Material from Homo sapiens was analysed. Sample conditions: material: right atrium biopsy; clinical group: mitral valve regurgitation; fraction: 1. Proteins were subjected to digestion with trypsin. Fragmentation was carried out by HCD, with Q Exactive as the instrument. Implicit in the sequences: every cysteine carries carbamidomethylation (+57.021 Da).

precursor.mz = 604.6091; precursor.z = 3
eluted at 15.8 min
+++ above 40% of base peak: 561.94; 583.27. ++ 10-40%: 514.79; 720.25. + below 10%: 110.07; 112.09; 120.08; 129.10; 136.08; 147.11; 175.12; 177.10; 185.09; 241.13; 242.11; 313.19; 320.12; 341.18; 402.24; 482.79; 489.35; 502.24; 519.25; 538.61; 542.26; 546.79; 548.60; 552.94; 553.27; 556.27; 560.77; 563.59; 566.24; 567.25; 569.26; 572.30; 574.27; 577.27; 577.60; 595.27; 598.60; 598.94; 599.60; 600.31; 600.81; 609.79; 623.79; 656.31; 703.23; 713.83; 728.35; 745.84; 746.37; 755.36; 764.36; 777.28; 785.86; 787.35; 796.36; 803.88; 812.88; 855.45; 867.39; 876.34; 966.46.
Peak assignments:
175.12,y1
566.24,y4
546.79,y9++
720.25,b5
777.28,b6
876.34,b7
567.25,b9++
623.79,b10++
745.84,b12++
502.24,y4-CH4SO
514.79,y9-CH4SO++
703.23,b5-NH3
583.27,precursor-CH4SO+++
598.60,precursor-H2O+++
598.94,precursor-NH3+++
112.09,imm. R-NH3
What it could be:
  RCCQDGVTRLPM[+15.9949]M[+15.9949]R | 0.90
PTMs: oxidation on M12 and oxidation on M13 | Molecular formula: C69H122N26O23S4 | Error: -0.2 ppm | Intensity explained: 50% | Bond coverage: 7 of 13 | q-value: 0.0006 | Precursor neutral mass: 1810.805 Da